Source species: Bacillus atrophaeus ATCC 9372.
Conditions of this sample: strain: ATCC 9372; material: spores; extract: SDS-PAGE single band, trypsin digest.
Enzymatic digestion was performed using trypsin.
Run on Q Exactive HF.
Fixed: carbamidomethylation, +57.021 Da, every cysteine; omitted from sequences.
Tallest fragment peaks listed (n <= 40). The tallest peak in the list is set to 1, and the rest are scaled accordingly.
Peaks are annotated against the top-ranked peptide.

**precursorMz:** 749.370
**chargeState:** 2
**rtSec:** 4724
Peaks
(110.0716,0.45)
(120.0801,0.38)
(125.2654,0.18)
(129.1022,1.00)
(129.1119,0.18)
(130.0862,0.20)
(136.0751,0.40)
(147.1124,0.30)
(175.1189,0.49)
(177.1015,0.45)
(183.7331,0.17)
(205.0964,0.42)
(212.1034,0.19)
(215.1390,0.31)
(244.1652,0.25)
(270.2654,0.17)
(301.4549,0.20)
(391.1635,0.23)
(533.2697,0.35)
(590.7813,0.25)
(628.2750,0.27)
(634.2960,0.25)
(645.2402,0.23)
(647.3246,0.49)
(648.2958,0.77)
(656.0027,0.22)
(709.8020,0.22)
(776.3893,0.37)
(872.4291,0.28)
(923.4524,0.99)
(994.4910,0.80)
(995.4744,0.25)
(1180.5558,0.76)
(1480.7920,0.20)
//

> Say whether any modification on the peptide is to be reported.
The answer is no.

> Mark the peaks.
y1 = 175.1189 | y5 = 648.2958 | y6 = 776.3893 | y7 = 923.4524 | y8 = 994.4910 | y9++ = 533.2697 | y10 = 1180.5558 | y10++ = 590.7813 | y11++ = 647.3246 | b2 = 205.0964 | a2 = 177.1015 | imm F = 120.0801 | imm R = 129.1119

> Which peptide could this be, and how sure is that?
GFIDAAFKETNER
Estimated confidence: almost certain, 99%